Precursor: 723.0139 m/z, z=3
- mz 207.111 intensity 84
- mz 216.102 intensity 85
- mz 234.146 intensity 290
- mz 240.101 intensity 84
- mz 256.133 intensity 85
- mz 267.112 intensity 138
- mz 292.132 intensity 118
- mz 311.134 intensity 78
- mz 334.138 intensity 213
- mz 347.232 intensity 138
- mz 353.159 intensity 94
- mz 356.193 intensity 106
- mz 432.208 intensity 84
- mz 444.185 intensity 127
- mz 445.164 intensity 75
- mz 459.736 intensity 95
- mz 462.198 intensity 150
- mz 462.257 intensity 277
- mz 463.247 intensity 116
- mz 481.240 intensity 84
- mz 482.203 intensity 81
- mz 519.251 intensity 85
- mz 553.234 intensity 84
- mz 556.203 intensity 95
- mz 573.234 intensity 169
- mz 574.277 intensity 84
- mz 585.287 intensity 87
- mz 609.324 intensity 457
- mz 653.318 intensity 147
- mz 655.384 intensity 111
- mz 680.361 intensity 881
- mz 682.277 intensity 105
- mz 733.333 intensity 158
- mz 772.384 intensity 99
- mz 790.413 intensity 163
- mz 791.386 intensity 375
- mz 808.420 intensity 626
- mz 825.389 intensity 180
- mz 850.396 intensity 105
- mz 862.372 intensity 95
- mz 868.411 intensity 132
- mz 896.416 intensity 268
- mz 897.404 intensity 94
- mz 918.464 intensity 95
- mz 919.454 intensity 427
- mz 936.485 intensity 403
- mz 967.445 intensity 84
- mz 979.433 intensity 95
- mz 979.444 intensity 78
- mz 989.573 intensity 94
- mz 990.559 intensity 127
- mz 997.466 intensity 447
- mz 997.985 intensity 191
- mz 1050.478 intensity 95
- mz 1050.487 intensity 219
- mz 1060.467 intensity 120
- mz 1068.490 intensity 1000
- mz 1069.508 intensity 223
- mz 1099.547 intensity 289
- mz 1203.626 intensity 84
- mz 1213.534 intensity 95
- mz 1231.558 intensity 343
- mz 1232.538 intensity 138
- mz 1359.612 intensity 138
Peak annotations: 234.146 [y2]; 256.133 [b3-H2O]; 334.138 [int AFD]; 347.232 [y3]; 353.159 [int HSQ]; 459.736 [y8-H2O++]; 462.198 [int QAFD]; 462.257 [y4]; 481.240 [int TIEH]; 482.203 [int EHSQ]; 609.324 [y5]; 653.318 [b6]; 680.361 [y6]; 790.413 [y7-H2O]; 791.386 [y7-NH3]; 808.420 [y7]; 850.396 [b8-H2O]; 868.411 [b8]; 918.464 [y8-H2O]; 919.454 [y8-NH3]; 936.485 [y8]; 967.445 [b17++]; 979.444 [b9-H2O]; 997.466 [b9]; 997.985 [y17++]; 1050.487 [b10-H2O]; 1068.490 [b10]; 1099.547 [y9]; 1213.534 [b11-H2O]; 1231.558 [b11]; 1359.612 [b12]
ID: TATIEHSQEAYQQAFDISK [0.99]
Modified residues: none; Elemental formula: C94H143N25O34; Precursor error: -1.4 ppm; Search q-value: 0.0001

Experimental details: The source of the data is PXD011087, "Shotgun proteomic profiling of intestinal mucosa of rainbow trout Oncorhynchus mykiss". Biological source: Oncorhynchus mykiss. Recorded for this sample: material: posterior intestinal mucosa; treatment: Yersinia ruckeri biotype 1 (CSF007-82) bath exposure; time: 3 days post exposure; extract: FASP tryptic digest. The enzyme used for digestion was trypsin. The data come from TripleTOF 5600.